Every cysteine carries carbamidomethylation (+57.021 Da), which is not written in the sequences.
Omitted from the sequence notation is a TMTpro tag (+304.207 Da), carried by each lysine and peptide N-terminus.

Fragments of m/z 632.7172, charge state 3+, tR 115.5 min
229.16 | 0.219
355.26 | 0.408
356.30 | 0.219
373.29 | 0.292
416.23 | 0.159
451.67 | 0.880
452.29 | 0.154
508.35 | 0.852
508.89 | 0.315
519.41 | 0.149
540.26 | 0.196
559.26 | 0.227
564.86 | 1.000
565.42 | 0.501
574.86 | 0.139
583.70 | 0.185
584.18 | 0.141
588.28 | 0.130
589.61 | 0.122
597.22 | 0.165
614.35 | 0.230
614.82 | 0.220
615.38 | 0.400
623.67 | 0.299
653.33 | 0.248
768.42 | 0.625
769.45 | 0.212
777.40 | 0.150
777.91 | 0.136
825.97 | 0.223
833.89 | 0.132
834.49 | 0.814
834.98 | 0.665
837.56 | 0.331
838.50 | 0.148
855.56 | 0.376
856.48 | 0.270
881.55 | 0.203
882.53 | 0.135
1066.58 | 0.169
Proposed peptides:
- ALTLGAALLDPVDLPL: probable, 90%
Formula: C82[13C]7H151N17[15N]2O25; Share of listed intensity explained: 36%; Cleavages seen: 5 of 15; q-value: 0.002; Protein: Diacylglycerol O-acyltransferase (KY5_7376, A0A291QLP0); Protein's organism: Streptomyces formicae; Precursor neutral mass: 1895.130 Da; Specificity: one end was not made by the enzyme; Residues the ladder does not order: A1-L8, P11-D13, P15-L16
Explained peaks: y2 229.16, y6 653.33, y7 768.42, y8 881.55, b8^2+ 508.35, b9^2+ 564.86, b13^2+ 777.91, b14^2+ 834.49, y7 isotope 769.45, y8 isotope 882.53

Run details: The biological material was derived from Streptomyces formicae. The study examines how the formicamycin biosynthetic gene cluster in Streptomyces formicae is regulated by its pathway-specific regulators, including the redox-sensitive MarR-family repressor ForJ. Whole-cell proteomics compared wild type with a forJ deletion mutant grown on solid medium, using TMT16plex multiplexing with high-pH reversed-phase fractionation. The sample: material: whole-cell biomass; medium: SFM agar; time: 5 days growth. Proteolysis: trypsin. These are CID spectra acquired on Orbitrap Eclipse. Fragment masses are of low resolution, good to about 0.5 m/z.